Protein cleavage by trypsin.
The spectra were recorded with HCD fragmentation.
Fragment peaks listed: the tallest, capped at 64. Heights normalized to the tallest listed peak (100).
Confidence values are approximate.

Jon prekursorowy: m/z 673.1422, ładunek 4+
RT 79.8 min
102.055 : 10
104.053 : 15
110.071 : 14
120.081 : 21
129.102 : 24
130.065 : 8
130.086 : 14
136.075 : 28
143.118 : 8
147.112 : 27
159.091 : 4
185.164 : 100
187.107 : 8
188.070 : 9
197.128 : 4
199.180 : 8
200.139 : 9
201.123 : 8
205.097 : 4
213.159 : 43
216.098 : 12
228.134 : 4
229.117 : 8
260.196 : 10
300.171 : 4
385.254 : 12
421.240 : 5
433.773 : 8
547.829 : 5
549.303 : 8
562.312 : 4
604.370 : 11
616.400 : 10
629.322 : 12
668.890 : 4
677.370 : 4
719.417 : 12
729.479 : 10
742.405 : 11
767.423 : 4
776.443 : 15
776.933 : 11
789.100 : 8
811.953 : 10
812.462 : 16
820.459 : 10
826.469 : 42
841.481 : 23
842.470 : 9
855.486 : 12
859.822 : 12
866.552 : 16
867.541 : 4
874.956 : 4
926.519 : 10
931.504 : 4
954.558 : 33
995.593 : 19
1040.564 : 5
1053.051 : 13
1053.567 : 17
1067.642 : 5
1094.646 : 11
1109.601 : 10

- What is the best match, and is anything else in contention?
  1. LVLTREELLANTELVEHITAALIK (99%)

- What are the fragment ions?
  immonium E = 102.055; immonium H = 110.071; y1-H2O = 129.102; y1-NH3 = 130.086; y1 = 147.112; a2 = 185.164; int VE-CO = 201.123; b2 = 213.159; int NT = 216.098; int VE = 229.117; y2 = 260.196; b7(2+) = 421.240; y8(2+) = 433.773; y10(2+) = 547.829; y11(2+) = 604.370; y6 = 616.400; y12(2+) = 668.890; y13(2+) = 719.417; y7 = 729.479; y14-H2O(2+) = 767.423; y14(2+) = 776.443; y15(2+) = 811.953; y15(2+) isotope = 812.462; y22(3+) = 826.469; b7 = 841.481; y8 = 866.552; b8 = 954.558; y9 = 995.593; b9 = 1067.642; y10 = 1094.646